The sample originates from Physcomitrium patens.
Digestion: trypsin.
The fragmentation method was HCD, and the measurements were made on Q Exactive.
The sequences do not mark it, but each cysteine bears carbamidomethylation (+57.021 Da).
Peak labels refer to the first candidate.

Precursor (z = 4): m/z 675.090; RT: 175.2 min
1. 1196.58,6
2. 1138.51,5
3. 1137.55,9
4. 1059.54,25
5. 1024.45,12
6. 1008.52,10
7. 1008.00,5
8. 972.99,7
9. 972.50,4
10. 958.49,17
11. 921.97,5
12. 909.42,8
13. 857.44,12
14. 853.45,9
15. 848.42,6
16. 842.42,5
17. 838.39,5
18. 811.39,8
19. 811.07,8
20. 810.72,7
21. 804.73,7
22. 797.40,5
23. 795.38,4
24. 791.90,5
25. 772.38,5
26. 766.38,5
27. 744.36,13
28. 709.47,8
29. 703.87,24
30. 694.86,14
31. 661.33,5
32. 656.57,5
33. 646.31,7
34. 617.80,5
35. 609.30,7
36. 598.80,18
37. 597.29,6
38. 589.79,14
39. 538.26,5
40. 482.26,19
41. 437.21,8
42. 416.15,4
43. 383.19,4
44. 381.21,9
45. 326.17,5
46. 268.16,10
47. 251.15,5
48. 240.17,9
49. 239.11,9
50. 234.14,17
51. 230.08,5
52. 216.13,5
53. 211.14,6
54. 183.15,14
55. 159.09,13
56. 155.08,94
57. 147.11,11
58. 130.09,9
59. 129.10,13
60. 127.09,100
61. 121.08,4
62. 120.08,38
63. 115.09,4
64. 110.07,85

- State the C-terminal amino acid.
  Lysine, written K.

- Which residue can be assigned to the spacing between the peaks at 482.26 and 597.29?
  Measured gap 115.03 versus residue mass 115.03: a match to aspartate (D).

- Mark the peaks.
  {"a(2)": 127.09, "b(2)": 155.08, "H immonium": 110.07, "F immonium": 120.08, "y(9)": 1059.54, "y(12)^2": 703.87, "y(4)": 482.26, "y(10)^2": 598.80, "y(8)": 958.49, "y(2)": 234.14, "internal PL-CO": 183.15, "y(10)-H2O^2": 589.79, "y(12)-H2O^2": 694.86, "W immonium": 159.09, "y(6)": 744.36, "y(1)-H2O": 129.10, "y(7)": 857.44, "y(1)": 147.11, "b(3)": 268.16, "internal TH": 239.11, "y(1)-NH3": 130.09, "a(3)": 240.17, "y(3)": 381.21, "y(15)^2": 853.45, "b(15)-NH3^2": 811.39, "internal HLAD": 437.21, "y(21)^3": 810.72, "b(12)^2": 646.31, "y(17)^2 M+1": 972.99, "y(22)^3": 848.42, "y(10)": 1196.58, "y(5)": 597.29, "internal PL": 211.14, "y(2)-H2O": 216.13, "y(20)^3": 772.38, "internal HL": 251.15, "y(18)^2": 1008.00, "internal PLD": 326.17, "y(16)^2": 921.97, "b(8)-NH3": 838.39, "internal DN": 230.08, "y(17)^2": 972.50, "internal DNW": 416.15, "b(4)": 383.19}

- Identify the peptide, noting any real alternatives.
  GPLDNWATHLADPLHTTIFDTFSK
Probability correct: 99%

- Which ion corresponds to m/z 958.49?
  m/z: 958.49 | Ion: y(8) | Description: the last 8 residues (TIFDTFSK), charge 1+